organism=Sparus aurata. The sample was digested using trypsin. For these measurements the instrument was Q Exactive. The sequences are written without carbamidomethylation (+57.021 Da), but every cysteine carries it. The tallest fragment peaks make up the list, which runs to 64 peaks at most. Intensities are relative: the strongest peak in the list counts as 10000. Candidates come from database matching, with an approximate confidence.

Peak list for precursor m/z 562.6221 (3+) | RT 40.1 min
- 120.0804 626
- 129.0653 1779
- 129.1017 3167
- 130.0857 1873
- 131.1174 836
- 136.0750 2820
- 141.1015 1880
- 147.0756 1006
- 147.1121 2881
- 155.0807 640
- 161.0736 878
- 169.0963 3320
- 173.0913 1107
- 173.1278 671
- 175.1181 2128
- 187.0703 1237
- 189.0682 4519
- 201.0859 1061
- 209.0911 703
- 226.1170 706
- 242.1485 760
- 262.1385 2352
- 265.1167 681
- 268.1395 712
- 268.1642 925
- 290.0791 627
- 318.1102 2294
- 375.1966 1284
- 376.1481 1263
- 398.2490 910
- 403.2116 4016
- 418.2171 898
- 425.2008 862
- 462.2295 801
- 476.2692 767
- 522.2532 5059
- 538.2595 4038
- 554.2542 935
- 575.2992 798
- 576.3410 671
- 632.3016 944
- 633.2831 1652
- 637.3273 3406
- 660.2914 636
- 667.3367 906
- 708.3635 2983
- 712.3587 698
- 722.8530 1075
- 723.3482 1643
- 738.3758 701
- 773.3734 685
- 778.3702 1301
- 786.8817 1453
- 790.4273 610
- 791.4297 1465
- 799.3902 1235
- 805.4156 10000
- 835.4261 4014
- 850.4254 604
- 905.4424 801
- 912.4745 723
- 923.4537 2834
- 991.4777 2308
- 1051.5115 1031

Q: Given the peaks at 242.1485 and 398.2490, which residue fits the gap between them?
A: A difference of 156.1005 is observed; it matches arginine (R), residue mass 156.1011.

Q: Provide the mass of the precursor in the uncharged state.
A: The m/z less the proton mass (1.00728), all multiplied by 3, is 1684.844 Da.

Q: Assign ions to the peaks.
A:
ion	m/z
y_1	147.1121
y_2	262.1385
y_3	425.2008
y_4	522.2532
y_7	850.4254
y_12^2	722.8530
y_13^2	786.8817
b_2	242.1485
b_3	398.2490
b_8	923.4537
b_8^2	462.2295
y_1-H2O	129.1017
y_1-NH3	130.0857
y_5-H2O	632.3016
y_5-NH3	633.2831
y_13-NH3^2	778.3702
b_8-H2O	905.4424
internal PYD	376.1481
immonium Y	136.0750
y_12^2 M+1	723.3482

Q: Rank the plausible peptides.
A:
- IQRPPEDSIQPYDK | 0.99
Probably mixed in: MGEPAVYAER [z=2] - y_1 175.1181, b_2 189.0682, b_3 318.1102, y_3 375.1966, y_4 538.2595, y_5 637.3273, y_6 708.3635, y_7 805.4156, y_9 991.4777